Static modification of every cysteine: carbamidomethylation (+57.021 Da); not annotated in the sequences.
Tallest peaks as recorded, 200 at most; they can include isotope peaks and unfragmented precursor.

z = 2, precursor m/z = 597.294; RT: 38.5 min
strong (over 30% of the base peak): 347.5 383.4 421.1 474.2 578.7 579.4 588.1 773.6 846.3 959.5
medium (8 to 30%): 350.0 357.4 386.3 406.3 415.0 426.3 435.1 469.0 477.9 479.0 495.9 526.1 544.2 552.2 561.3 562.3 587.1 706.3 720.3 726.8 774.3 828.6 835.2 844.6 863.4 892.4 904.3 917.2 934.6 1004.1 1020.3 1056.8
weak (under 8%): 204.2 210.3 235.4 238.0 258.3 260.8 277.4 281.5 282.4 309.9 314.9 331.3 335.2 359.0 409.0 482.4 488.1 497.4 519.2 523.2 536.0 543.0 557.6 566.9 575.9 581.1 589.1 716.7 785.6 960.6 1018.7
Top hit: AYDAGELDALR
P(correct): 99%
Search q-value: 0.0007
Residues the ladder does not order: A1-Y2, G5-E6, A9-R11
Fragment assignments:
ion	m/z
y4	474.2
y5	587.1
y7	773.6
y8	844.6
y9	959.5
b3	350.0
b4	421.1
b7	720.3
b8	835.2
parent-18^2	588.1
y9 isotope	960.6

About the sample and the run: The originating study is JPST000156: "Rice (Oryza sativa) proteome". Source species: Oryza sativa. Conditions of this sample: material: undifferentiated cultured cells; extract: tryptic digest; fraction: SCX flow-through. Enzyme: trypsin. Fragmentation was carried out by CID, with LTQ Orbitrap as the instrument. Fragment m/z values are accurate only to about 0.5.